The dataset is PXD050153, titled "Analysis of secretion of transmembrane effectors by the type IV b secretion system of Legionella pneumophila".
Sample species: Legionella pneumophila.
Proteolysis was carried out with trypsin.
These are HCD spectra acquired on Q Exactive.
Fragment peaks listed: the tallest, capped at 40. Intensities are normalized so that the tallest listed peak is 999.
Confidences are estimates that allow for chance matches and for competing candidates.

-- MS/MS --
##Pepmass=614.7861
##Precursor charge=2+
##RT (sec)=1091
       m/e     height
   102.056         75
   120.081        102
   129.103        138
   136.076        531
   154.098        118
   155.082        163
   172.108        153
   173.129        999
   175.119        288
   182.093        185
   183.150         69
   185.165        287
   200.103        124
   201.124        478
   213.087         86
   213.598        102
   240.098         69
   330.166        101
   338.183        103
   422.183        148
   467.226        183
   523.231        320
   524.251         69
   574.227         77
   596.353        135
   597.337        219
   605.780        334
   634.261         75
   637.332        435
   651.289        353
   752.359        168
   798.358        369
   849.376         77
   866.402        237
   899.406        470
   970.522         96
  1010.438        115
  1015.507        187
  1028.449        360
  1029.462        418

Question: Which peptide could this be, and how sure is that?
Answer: SLETFQTSC(cam)R
Chance of being right: 0.99
Not ruled out: nothing close

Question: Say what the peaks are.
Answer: Imm-E 102.056 | Imm-F 120.081 | a2 173.129 | y1 175.119 | b2 201.124 | b3 330.166 | y3 422.183 | y4 523.231 | parent-18^2 605.780 | y5-17 634.261 | y5 651.289 | y6 798.358 | y7 899.406 | y8-18 1010.438 | y8 1028.449